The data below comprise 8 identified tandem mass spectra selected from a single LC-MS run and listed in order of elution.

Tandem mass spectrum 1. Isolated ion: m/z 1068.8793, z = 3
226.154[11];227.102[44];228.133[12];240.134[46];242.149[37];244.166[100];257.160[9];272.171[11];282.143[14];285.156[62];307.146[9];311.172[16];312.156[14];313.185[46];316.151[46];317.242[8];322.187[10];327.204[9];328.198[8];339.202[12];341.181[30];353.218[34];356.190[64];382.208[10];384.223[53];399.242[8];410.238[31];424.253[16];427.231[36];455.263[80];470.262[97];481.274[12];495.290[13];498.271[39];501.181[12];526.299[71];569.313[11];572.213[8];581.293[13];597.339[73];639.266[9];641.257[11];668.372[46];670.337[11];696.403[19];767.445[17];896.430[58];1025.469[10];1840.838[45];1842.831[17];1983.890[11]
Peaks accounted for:
y2 244.166
y4 470.262
y6 670.337
y8 896.430
y9 1025.469
y17 1840.838
b3 242.149
b4 313.185
b5 384.223
b6 455.263
b7 526.299
b8 597.339
b9 668.372
b10 767.445
y2-H2O 226.154
y5-H2O 581.293
internal EP 227.102
internal PAA 240.134
internal AAAA 285.156
internal AAIA 327.204
internal TPAA 341.181
internal PAAI 353.218
internal PAAIA 424.253
internal PAAIAA 495.290
Possible peptides:
* AVAAAAAAAVTPAAIAAPTTTSAQEEPEAEPEPK at M+2, probable
Modifications: none | Source protein: PWI domain-containing protein (SRRM1, A0ABI8ACI0) | Protein's organism: Felis catus

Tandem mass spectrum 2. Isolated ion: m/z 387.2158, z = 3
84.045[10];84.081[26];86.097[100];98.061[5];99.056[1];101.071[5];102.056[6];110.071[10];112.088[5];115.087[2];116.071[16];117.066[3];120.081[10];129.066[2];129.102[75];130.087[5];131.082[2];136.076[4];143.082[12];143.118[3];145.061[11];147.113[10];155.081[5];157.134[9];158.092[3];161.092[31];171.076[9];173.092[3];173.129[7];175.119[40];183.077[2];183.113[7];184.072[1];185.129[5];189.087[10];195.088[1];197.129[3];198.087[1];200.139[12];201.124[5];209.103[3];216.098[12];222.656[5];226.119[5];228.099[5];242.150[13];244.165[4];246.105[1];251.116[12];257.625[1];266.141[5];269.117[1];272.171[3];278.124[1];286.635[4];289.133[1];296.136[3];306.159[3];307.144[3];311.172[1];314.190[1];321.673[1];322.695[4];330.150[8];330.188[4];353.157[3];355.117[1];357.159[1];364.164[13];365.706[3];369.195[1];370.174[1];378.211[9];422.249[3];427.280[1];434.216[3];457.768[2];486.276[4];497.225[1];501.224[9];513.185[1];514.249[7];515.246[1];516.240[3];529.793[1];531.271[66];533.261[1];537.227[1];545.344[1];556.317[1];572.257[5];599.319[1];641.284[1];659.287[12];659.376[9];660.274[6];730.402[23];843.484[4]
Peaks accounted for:
y1 175.119
y2 306.159
y3 434.216
y4 531.271
y4^2 266.141
y5 659.376
y5^2 330.188
y6 730.402
y6^2 365.706
y7 843.484
y7^2 422.249
y8^2 457.768
y9^2 486.276
y10^2 529.793
b2 189.087
b3 246.105
y1-NH3 158.092
y2-NH3 289.133
y3-NH3^2 209.103
y4-NH3 514.249
y4-NH3^2 257.625
y5-NH3^2 321.673
b2-H2O 171.076
b3-H2O 228.099
a2 161.092
internal SG-CO 117.066
internal GA 129.066
internal SG 145.061
internal AL-CO 157.134
internal AL 185.129
internal SGA-H2O 198.087
internal AK 200.139
internal SGA 216.098
internal PQ 226.119
internal GAL 242.150
internal PQM 357.159
immonium Q-NH3 84.045
immonium K-NH3 84.081
immonium L/I 86.097
immonium Q 101.071
immonium R-NH3 112.088
Possible peptides:
* TSGALAKPQMR, confident
Modifications: none | Precursor error: +6.6 ppm | Source protein: Cytochrome c oxidase subunit 6C (A0ABI7Y279) | Protein's organism: Felis catus | Specificity: one end was not made by the enzyme

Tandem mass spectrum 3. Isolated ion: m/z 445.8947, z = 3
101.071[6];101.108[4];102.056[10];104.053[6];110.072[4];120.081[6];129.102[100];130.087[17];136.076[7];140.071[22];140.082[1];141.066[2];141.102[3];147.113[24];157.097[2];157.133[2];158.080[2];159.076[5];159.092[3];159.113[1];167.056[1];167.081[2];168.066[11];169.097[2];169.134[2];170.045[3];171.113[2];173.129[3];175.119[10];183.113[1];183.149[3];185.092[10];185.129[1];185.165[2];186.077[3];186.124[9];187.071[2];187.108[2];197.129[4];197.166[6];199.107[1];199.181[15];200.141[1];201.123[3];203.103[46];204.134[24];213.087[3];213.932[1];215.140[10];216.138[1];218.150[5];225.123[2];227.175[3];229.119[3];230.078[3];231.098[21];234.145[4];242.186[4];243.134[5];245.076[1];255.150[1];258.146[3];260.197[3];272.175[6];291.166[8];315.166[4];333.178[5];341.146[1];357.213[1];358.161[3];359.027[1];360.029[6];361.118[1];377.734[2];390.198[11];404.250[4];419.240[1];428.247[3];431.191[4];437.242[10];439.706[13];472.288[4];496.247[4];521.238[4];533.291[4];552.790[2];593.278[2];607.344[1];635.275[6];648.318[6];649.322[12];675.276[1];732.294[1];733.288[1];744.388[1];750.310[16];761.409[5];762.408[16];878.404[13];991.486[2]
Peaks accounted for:
y1 147.113
y2 204.134
y3 333.178
y4 390.198
y5 521.238
y7 750.310
y8 878.404
y8^2 439.706
y9 991.486
y9^2 496.247
y10^2 552.790
b2 231.098
y1-H2O 129.102
y1-NH3 130.087
y2-H2O 186.124
y2-NH3 187.108
y3-H2O 315.166
y7-H2O 732.294
y7-NH3 733.288
y8-NH3^2 431.191
b2-H2O 213.087
a2 203.103
internal LKD 357.213
internal DNM 361.118
immonium K 101.108
immonium E 102.056
immonium M 104.053
Possible peptides:
* TELLKDNMGEGK at M+1, confident
Modifications: none | Source protein: Myelin-oligodendrocyte glycoprotein (MOG, A0ABI7XNG2) | Protein's organism: Felis catus

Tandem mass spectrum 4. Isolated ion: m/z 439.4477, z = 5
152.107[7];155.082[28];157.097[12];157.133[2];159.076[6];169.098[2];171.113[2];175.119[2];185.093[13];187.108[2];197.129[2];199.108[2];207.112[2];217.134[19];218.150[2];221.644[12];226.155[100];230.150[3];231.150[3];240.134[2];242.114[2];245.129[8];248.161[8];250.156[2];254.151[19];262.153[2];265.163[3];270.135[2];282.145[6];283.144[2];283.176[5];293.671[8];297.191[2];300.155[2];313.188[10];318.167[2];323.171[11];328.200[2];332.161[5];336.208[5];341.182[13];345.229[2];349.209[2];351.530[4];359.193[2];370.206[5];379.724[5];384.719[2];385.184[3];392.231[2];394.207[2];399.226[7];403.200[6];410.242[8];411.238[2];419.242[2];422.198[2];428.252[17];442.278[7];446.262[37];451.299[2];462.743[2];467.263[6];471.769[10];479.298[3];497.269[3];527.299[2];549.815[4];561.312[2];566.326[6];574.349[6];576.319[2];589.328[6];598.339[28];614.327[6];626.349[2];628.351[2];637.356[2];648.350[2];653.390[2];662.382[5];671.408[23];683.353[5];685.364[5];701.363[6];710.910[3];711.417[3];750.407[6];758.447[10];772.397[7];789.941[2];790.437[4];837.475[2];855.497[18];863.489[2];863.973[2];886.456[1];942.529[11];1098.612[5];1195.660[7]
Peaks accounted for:
y2 248.161
y3 349.209
y4 446.262
y5 574.349
y6 671.408
y6^2 336.208
y7 758.447
y7^2 379.724
y8 855.497
y8^2 428.252
y9 942.529
y9^2 471.769
y11 1098.612
y11^2 549.815
y12 1195.660
y12^2 598.339
y12^3 399.226
y13^2 662.382
y14^2 710.910
y16^2 789.941
y17^2 863.489
b3 242.114
b4 370.206
b5 467.263
b6 614.327
b7 701.363
b8 772.397
b12^2 576.319
y2-H2O 230.150
y6-H2O 653.390
y8-H2O 837.475
y8-H2O^2 419.242
y12-H2O^2 589.328
b7-H2O 683.353
internal PGV 254.151
internal PSP 282.145
internal GPK 283.176
internal APK 297.191
internal PTT 300.155
internal SPK 313.188
internal PFS 332.161
internal PGVS 341.182
internal PFSA 403.200
internal PSPK 410.242
internal PKPGV 479.298
y14^2 isotope 711.417
y16^2 isotope 790.437
Possible peptides:
* SGPKPFSAPKPGVSPSPKPTTK at M+1, confident
Modifications: none | Source protein: Adenylyl cyclase-associated protein (CAP1, A0ABI8AJ08) | Protein's organism: Felis catus

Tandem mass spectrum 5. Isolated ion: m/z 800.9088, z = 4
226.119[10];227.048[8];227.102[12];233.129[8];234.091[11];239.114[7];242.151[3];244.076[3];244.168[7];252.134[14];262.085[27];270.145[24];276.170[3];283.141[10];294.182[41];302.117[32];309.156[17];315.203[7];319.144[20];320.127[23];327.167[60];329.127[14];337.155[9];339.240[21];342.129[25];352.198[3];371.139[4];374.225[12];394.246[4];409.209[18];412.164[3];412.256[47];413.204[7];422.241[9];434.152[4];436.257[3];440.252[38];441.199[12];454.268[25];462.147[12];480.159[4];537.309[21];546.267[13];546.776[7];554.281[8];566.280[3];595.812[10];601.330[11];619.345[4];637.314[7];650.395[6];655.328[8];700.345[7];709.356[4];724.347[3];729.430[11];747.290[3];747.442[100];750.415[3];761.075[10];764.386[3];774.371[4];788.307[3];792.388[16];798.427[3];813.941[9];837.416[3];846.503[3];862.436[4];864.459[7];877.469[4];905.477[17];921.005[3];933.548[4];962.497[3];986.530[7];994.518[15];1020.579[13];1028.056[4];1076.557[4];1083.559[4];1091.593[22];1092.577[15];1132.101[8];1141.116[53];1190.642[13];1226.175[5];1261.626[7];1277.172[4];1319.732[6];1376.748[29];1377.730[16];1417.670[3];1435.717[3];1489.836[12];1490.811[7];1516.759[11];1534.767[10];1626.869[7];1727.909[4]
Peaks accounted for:
y2 294.182
y3 409.209
y4 537.309
y5 650.395
y6 747.442
y6^2 374.225
y7 846.503
y8 933.548
y9 1020.579
y10 1091.593
y12 1319.732
y13 1376.748
y14 1489.836
y15 1626.869
y15^2 813.941
y16 1727.909
y16^2 864.459
y17^2 921.005
y19^2 1028.056
y20^2 1092.577
y21^2 1141.116
y21^3 761.075
y23^2 1226.175
y28^3 994.518
b3 320.127
b4 480.159
y2-H2O 276.170
y6-H2O 729.430
y20-H2O^2 1083.559
y21-H2O^2 1132.101
b3-H2O 302.117
b4-H2O 462.147
b8-H2O 788.307
internal PE 227.102
internal TC[Carbamidomethyl]-CO 234.091
internal TH 239.114
internal TC[Carbamidomethyl]-H2O 244.076
internal PAT-H2O 252.134
internal TC[Carbamidomethyl] 262.085
internal PAT 270.145
internal PATG 327.167
internal C[Carbamidomethyl]PA 329.127
internal PLK 339.240
internal PED 342.129
internal LTH 352.198
internal PATGI 440.252
internal PEDV 441.199
internal PLKD 454.268
internal PEDVL 554.281
internal PEDVLT 655.328
Possible peptides:
* SMTC[Carbamidomethyl]PATGIPEDVLTHIGEVASSVPLKDFK at M+1, confident
Modifications: carbamidomethylation on C4 | Source protein: oxoglutarate dehydrogenase (succinyl-transferring) (OGDHL, A0ABI7WQU9) | Protein's organism: Felis catus

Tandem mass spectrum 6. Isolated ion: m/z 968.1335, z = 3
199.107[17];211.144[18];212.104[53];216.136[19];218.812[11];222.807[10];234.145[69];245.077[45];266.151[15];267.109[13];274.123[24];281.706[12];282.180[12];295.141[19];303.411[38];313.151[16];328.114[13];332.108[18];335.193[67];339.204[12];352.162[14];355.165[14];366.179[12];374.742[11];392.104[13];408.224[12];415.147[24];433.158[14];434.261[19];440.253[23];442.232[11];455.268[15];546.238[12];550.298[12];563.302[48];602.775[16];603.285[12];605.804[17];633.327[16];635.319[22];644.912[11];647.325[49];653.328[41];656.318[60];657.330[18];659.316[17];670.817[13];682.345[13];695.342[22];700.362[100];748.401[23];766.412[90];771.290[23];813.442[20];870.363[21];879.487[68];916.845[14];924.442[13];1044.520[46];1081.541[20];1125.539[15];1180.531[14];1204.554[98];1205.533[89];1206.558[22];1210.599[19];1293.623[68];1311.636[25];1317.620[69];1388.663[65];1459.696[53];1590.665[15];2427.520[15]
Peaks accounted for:
y2 234.145
y3 335.193
y4 434.261
y5 563.302
y6 700.362
y7 813.442
y9 1044.520
y10 1204.554
y10^2 602.775
y11 1317.620
y11^2 659.316
y12 1388.663
y13 1459.696
b2 211.144
b9 766.412
b10 879.487
b12 1081.541
b13 1210.599
b14 1311.636
y2-H2O 216.136
y6-H2O 682.345
b5-H2O 408.224
b9-H2O 748.401
b14-H2O 1293.623
internal PGG 212.104
internal DE 245.077
internal HE 267.109
internal IC[Carbamidomethyl] 274.123
internal PGGT 313.151
internal SDE 332.108
internal HEV 366.179
internal C[Carbamidomethyl]C[Carbamidomethyl]A 392.104
internal SDET 433.158
Possible peptides:
* LPGGTGPSVLSDETMAAIC[Carbamidomethyl]C[Carbamidomethyl]ALHEVTSK at M+1, probable
Modifications: carbamidomethylation on C19 and carbamidomethylation on C20 | Source protein: Plakophilin 4 (PKP4, A0ABI7YIQ3) | Protein's organism: Felis catus

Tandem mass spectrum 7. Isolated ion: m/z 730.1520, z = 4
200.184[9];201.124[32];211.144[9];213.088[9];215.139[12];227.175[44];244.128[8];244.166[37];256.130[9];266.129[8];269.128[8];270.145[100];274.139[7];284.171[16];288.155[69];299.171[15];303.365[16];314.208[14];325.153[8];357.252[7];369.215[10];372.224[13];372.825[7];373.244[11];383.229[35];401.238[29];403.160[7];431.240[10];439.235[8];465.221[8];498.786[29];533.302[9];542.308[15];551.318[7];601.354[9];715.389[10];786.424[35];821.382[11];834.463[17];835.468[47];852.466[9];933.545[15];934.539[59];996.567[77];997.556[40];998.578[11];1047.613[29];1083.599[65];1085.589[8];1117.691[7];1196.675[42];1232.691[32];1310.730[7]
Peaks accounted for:
y2 284.171
y3 431.240
y5 601.354
y5^3 201.124
y6 715.389
y7 786.424
y9 996.567
y9^2 498.786
y10 1083.599
y10^2 542.308
y11 1196.675
b3 288.155
b4 401.238
y10-H2O^2 533.302
b3-H2O 270.145
b4-H2O 383.229
a4 373.244
internal PI 211.144
internal TI 215.139
internal LI 227.175
internal SVS-H2O 256.130
internal SVS 274.139
internal IAN 299.171
internal VTI 314.208
internal SPIA 369.215
Possible peptides:
* SVTIFGESAGAISVSSLILSPIANGLFHK at M+2, probable
Modifications: none

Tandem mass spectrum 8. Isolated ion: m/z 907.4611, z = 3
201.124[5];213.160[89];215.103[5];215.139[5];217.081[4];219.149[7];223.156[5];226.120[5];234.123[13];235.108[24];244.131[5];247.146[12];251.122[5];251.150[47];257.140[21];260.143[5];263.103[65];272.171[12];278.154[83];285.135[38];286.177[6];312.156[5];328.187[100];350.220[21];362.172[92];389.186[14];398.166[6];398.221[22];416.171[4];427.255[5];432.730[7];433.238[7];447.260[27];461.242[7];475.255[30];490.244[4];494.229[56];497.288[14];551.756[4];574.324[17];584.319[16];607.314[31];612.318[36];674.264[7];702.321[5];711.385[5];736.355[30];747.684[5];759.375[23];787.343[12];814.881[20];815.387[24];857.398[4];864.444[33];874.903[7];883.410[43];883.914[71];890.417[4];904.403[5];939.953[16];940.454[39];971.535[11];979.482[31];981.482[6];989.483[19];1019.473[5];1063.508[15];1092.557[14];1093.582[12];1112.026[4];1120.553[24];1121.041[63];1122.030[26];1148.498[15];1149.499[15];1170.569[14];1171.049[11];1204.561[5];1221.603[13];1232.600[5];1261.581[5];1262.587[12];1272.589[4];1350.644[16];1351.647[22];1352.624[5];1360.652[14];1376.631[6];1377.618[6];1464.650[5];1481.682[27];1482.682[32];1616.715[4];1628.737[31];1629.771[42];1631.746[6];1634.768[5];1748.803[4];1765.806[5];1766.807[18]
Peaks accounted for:
y2 278.154
y4 494.229
y5 607.314
y6 736.355
y7 864.444
y7^2 432.730
y8 979.482
y8^2 490.244
y9 1092.557
y10 1221.603
y11 1350.644
y12 1481.682
y13 1628.737
y13^2 814.881
y14 1765.806
y14^2 883.410
y15^2 939.953
y16^2 989.483
y18^2 1120.553
y2-H2O 260.143
y3-H2O 389.186
y10-NH3 1204.561
y12-NH3 1464.650
y14-NH3 1748.803
y14-NH3^2 874.903
y18-NH3^2 1112.026
internal LVD 328.187
internal VIH 350.220
internal VDF 362.172
internal IHF 398.221
internal VDFV 461.242
internal LVDF 475.255
internal FVIH 497.288
y13^2 isotope 815.387
y14^2 isotope 883.914
y15^2 isotope 940.454
y11 isotope 1351.647
y12 isotope 1482.682
y14 isotope 1766.807
Possible peptides:
* HKLVDFVIHFMEEIDKEISEMK at M+3, probable
Modifications: none | Source protein: Actin related protein 2/3 complex subunit 4 (TPRG1L, A0ABI7WYR9) | Protein's organism: Felis catus

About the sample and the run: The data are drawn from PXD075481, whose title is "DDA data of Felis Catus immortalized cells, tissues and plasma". Species sampled: Felis catus. Sample details: material: brain tissue; health: healthy. Proteins were proteolysed with trypsin. Acquired on Q Exactive HF with HCD.